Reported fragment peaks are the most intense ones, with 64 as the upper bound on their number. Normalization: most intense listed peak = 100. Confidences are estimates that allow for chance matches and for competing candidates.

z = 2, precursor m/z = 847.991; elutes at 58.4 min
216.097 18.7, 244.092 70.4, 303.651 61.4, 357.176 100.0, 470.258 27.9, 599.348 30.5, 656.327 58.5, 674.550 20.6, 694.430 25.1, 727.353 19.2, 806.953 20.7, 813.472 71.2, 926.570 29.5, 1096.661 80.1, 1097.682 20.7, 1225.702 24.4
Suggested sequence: [Carbamidomethyl]-DALLEGLLTIPVVER (65%) / D[Carbamidomethyl]ALLEGLLTIPVVER (10%) / anything else (25%)
The peaks do not settle the modification site.
Measured neutral mass: 1693.967 Da
Identified fragments (best match):
- a2, 216.097
- b2, 244.092
- b3, 357.176
- b4, 470.258
- y5, 599.348
- b6, 656.327
- y6-H2O, 694.430
- y7, 813.472
- y8, 926.570
- y10, 1096.661
- y11, 1225.702

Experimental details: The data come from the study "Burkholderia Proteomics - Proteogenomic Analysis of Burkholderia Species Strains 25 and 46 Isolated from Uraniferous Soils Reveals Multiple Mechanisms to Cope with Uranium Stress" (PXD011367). The sample originates from Burkholderia sp. H5.7(2011). Sample details: strain: SRS-46; genome: SAMN08567954; material: cells; treatment: uranyl nitrate; dose: 1000 µM uranium; time: 1 day; medium: 4 M medium with 0.04% yeast extract. The protease here was trypsin. Spectra were acquired on Q Exactive.